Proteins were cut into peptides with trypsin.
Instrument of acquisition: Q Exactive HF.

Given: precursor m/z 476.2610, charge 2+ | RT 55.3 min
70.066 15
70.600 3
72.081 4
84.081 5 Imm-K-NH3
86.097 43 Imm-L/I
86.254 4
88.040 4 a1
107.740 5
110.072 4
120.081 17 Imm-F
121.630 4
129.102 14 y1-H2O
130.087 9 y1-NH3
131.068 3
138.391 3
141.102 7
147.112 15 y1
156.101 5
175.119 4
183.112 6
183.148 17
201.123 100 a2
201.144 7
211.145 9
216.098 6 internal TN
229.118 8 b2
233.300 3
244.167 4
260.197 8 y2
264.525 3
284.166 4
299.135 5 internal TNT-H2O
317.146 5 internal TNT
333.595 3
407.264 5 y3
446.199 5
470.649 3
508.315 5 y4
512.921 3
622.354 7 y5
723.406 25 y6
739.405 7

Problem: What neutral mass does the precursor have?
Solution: The neutral mass is 950.507 Da, from (m/z − 1.00728) × 2.

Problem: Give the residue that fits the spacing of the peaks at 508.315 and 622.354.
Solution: The match is asparagine (N): gap 114.039, residue mass 114.043.

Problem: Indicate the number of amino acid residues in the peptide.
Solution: Its length is 8 residues.

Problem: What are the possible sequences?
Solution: DLTNTFLK [high]